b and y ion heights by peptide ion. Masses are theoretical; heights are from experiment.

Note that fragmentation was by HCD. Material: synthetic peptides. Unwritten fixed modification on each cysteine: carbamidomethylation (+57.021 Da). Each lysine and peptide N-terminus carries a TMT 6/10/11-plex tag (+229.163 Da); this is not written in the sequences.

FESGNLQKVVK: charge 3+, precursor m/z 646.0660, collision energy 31
mz = 376.28 | i = 609 | id = y1
mz = 377.24 | i = 250 | id = b1
mz = 466.34 | i = 260 | id = y4²⁺
mz = 475.34 | i = 539 | id = y2
mz = 506.28 | i = 390 | id = b2
mz = 530.37 | i = 270 | id = y5²⁺
mz = 574.41 | i = 460 | id = y3
mz = 586.91 | i = 210 | id = y6²⁺
mz = 593.31 | i = 130 | id = b3
mz = 643.93 | i = 130 | id = y7²⁺
mz = 650.33 | i = 50 | id = b4
mz = 672.44 | i = 220 | id = y8²⁺
mz = 681.89 | i = 819 | id = b8²⁺
mz = 715.96 | i = 819 | id = y9²⁺
mz = 731.43 | i = 759 | id = b9²⁺
mz = 764.38 | i = 260 | id = b5
mz = 780.48 | i = 669 | id = y10²⁺
mz = 780.96 | i = 999 | id = b10²⁺
mz = 877.46 | i = 190 | id = b6
mz = 931.67 | i = 170 | id = y4
mz = 1005.52 | i = 150 | id = b7
mz = 1059.73 | i = 40 | id = y5

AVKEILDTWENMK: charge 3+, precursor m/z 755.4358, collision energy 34
mz = 301.21 | i = 41 | id = b1
mz = 376.28 | i = 178 | id = y1
mz = 379.27 | i = 27 | id = b3²⁺
mz = 400.28 | i = 27 | id = b2
mz = 443.79 | i = 219 | id = b4²⁺
mz = 468.74 | i = 14 | id = y5²⁺
mz = 500.33 | i = 274 | id = b5²⁺
mz = 507.32 | i = 96 | id = y2
mz = 556.88 | i = 233 | id = b6²⁺
mz = 614.39 | i = 999 | id = b7²⁺
mz = 621.36 | i = 260 | id = y3
mz = 664.91 | i = 301 | id = b8²⁺
mz = 750.40 | i = 342 | id = y4
mz = 757.95 | i = 150 | id = b9²⁺
mz = 822.47 | i = 219 | id = b10²⁺
mz = 879.50 | i = 110 | id = b11²⁺
mz = 933.02 | i = 41 | id = y11²⁺
mz = 936.48 | i = 110 | id = y5
mz = 945.02 | i = 27 | id = b12²⁺
mz = 982.55 | i = 27 | id = y12²⁺
mz = 1037.53 | i = 219 | id = y6
mz = 1152.56 | i = 68 | id = y7
mz = 1227.77 | i = 27 | id = b7
mz = 1265.64 | i = 41 | id = y8

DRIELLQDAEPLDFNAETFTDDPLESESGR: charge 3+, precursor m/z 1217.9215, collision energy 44
mz = 175.12 | i = 100 | id = y1
mz = 232.14 | i = 30 | id = y2
mz = 251.15 | i = 40 | id = b2²⁺
mz = 319.17 | i = 160 | id = y3
mz = 345.20 | i = 70 | id = b1
mz = 372.22 | i = 140 | id = b4²⁺
mz = 428.76 | i = 50 | id = b5²⁺
mz = 448.22 | i = 30 | id = y4
mz = 485.30 | i = 60 | id = b6²⁺
mz = 501.30 | i = 70 | id = b2
mz = 535.25 | i = 200 | id = y5
mz = 549.33 | i = 110 | id = b7²⁺
mz = 606.84 | i = 629 | id = b8²⁺
mz = 614.38 | i = 10 | id = b3
mz = 642.36 | i = 100 | id = b9²⁺
mz = 664.29 | i = 60 | id = y6
mz = 706.88 | i = 130 | id = b10²⁺
mz = 743.42 | i = 110 | id = b4
mz = 755.41 | i = 40 | id = b11²⁺
mz = 777.37 | i = 40 | id = y7
mz = 869.46 | i = 60 | id = b13²⁺
mz = 874.43 | i = 999 | id = y8
mz = 969.59 | i = 70 | id = b6
mz = 989.45 | i = 80 | id = y9
mz = 1097.65 | i = 50 | id = b7
mz = 1104.48 | i = 20 | id = y10
mz = 1205.53 | i = 30 | id = y11
mz = 1212.68 | i = 320 | id = b8
mz = 1283.72 | i = 50 | id = b9
mz = 1352.60 | i = 20 | id = y12
mz = 1412.76 | i = 120 | id = b10
mz = 1453.64 | i = 20 | id = y13
mz = 1737.92 | i = 20 | id = b13

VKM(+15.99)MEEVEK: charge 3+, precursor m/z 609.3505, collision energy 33
mz = 329.24 | i = 553 | id = b1
mz = 343.75 | i = 522 | id = b2²⁺
mz = 376.28 | i = 999 | id = y1
mz = 417.27 | i = 292 | id = b3²⁺
mz = 482.79 | i = 261 | id = b4²⁺
mz = 505.32 | i = 922 | id = y2
mz = 547.31 | i = 538 | id = b5²⁺
mz = 611.83 | i = 768 | id = b6²⁺
mz = 661.37 | i = 261 | id = b7²⁺
mz = 686.50 | i = 46 | id = b2
mz = 725.89 | i = 169 | id = b8²⁺
mz = 733.43 | i = 553 | id = y4
mz = 749.41 | i = 215 | id = y8²⁺
mz = 862.47 | i = 307 | id = y5
mz = 993.51 | i = 169 | id = y6

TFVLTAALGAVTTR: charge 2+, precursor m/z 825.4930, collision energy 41
mz = 175.12 | i = 549 | id = y1
mz = 276.17 | i = 120 | id = y2
mz = 331.22 | i = 849 | id = b1
mz = 377.21 | i = 110 | id = y3
mz = 476.28 | i = 80 | id = y4
mz = 478.29 | i = 999 | id = b2
mz = 547.32 | i = 60 | id = y5
mz = 577.35 | i = 779 | id = b3
mz = 604.34 | i = 200 | id = y6
mz = 690.44 | i = 430 | id = b4
mz = 717.43 | i = 140 | id = y7
mz = 788.46 | i = 180 | id = y8
mz = 791.49 | i = 310 | id = b5
mz = 859.50 | i = 260 | id = y9
mz = 862.52 | i = 260 | id = b6
mz = 933.56 | i = 440 | id = b7
mz = 960.55 | i = 420 | id = y10
mz = 1046.64 | i = 80 | id = b8
mz = 1073.63 | i = 450 | id = y11
mz = 1103.67 | i = 80 | id = b9
mz = 1172.70 | i = 230 | id = y12
mz = 1174.70 | i = 40 | id = b10
mz = 1319.77 | i = 230 | id = y13
mz = 1475.87 | i = 30 | id = b13

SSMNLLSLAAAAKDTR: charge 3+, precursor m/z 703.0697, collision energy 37
mz = 175.12 | i = 90 | id = y1
mz = 276.17 | i = 999 | id = y2
mz = 317.20 | i = 50 | id = b1
mz = 391.19 | i = 30 | id = y3
mz = 404.23 | i = 50 | id = b2
mz = 410.25 | i = 10 | id = y5²⁺
mz = 445.77 | i = 20 | id = y6²⁺
mz = 481.29 | i = 30 | id = y7²⁺
mz = 516.80 | i = 40 | id = y8²⁺
mz = 535.27 | i = 80 | id = b3
mz = 573.35 | i = 40 | id = y9²⁺
mz = 616.86 | i = 60 | id = y10²⁺
mz = 649.32 | i = 330 | id = b4
mz = 673.40 | i = 50 | id = y11²⁺
mz = 729.95 | i = 20 | id = y12²⁺
mz = 748.45 | i = 20 | id = y4
mz = 762.40 | i = 310 | id = b5
mz = 786.97 | i = 30 | id = y13²⁺
mz = 819.49 | i = 60 | id = y5
mz = 852.49 | i = 30 | id = y14²⁺
mz = 859.01 | i = 40 | id = b13²⁺
mz = 875.49 | i = 120 | id = b6
mz = 890.53 | i = 90 | id = y6
mz = 896.00 | i = 40 | id = y15²⁺
mz = 916.52 | i = 829 | id = b14²⁺
mz = 961.56 | i = 140 | id = y7
mz = 962.52 | i = 150 | id = b7
mz = 967.05 | i = 90 | id = b15²⁺
mz = 1032.60 | i = 160 | id = y8
mz = 1075.60 | i = 40 | id = b8
mz = 1145.68 | i = 60 | id = y9
mz = 1146.64 | i = 60 | id = b9
mz = 1217.68 | i = 20 | id = b10
mz = 1232.72 | i = 130 | id = y10
mz = 1288.71 | i = 10 | id = b11
mz = 1345.80 | i = 40 | id = y11

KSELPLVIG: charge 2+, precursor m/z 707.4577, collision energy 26
mz = 189.12 | i = 30 | id = y2
mz = 458.80 | i = 70 | id = b4²⁺
mz = 498.33 | i = 30 | id = y5
mz = 507.32 | i = 50 | id = b5²⁺
mz = 563.87 | i = 370 | id = b6²⁺
mz = 613.40 | i = 999 | id = b7²⁺
mz = 669.94 | i = 480 | id = b8²⁺
mz = 803.50 | i = 20 | id = b3
mz = 916.59 | i = 70 | id = b4
mz = 1126.72 | i = 30 | id = b6
mz = 1225.79 | i = 30 | id = b7

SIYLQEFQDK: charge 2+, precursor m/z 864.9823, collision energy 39
mz = 317.20 | i = 659 | id = b1
mz = 376.28 | i = 999 | id = y1
mz = 430.29 | i = 699 | id = b2
mz = 491.30 | i = 220 | id = y2
mz = 593.35 | i = 779 | id = b3
mz = 619.36 | i = 220 | id = y3
mz = 706.43 | i = 470 | id = b4
mz = 766.43 | i = 320 | id = y4
mz = 834.49 | i = 370 | id = b5
mz = 895.47 | i = 260 | id = y5
mz = 963.53 | i = 430 | id = b6
mz = 1023.53 | i = 210 | id = y6
mz = 1110.60 | i = 140 | id = b7
mz = 1136.61 | i = 200 | id = y7
mz = 1238.66 | i = 70 | id = b8
mz = 1299.68 | i = 210 | id = y8
mz = 1353.69 | i = 180 | id = b9
mz = 1412.76 | i = 70 | id = y9